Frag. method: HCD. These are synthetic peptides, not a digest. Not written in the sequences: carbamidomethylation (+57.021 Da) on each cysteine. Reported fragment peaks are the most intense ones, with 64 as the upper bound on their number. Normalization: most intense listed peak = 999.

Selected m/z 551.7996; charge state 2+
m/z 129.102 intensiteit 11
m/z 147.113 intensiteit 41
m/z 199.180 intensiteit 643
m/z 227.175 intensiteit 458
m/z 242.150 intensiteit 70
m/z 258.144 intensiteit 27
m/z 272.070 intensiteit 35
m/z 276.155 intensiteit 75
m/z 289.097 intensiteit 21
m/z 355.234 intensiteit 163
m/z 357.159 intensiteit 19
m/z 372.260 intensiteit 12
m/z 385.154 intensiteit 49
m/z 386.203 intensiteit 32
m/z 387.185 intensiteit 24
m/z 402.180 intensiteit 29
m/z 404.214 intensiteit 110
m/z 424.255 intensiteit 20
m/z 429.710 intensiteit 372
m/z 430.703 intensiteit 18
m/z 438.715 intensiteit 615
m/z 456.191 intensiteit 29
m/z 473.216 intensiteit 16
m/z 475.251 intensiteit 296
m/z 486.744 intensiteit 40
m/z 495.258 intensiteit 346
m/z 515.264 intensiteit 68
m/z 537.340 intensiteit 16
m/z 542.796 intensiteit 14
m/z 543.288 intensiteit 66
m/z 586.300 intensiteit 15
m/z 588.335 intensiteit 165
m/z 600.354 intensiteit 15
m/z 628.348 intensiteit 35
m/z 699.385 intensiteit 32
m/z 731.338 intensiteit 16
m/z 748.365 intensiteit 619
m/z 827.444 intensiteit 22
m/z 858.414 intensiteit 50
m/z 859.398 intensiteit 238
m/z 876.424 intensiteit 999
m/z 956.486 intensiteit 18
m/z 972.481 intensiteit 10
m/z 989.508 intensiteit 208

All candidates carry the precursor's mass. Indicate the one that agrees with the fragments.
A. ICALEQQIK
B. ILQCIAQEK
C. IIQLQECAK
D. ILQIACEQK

ILQCIAQEK, candidate B.

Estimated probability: 99%
Interpreted peaks: 129.102 -> y1-H2O+ | 147.113 -> y1+ | 199.180 -> a2+ | 227.175 -> b2+ | 242.150 -> int LQ | 258.144 -> y2-H2O+ | 276.155 -> y2+ | 289.097 -> int QC | 355.234 -> b3+ | 386.203 -> y3-H2O+ | 387.185 -> y3-NH3+ | 402.180 -> int LQC | 404.214 -> y3+ | 429.710 -> y7-H2O++ | 438.715 -> y7++ | 473.216 -> int QCIA | 475.251 -> y4+ | 486.744 -> y8-NH3++ | 495.258 -> y8++ | 515.264 -> b4+ | 542.796 -> p-H2O++ | 543.288 -> p-NH3++ | 588.335 -> y5+ | 600.354 -> a5+ | 628.348 -> b5+ | 699.385 -> b6+ | 731.338 -> y6-NH3+ | 748.365 -> y6+ | 827.444 -> b7+ | 858.414 -> y7-H2O+ | 859.398 -> y7-NH3+ | 876.424 -> y7+ | 956.486 -> b8+ | 972.481 -> y8-NH3+ | 989.508 -> y8+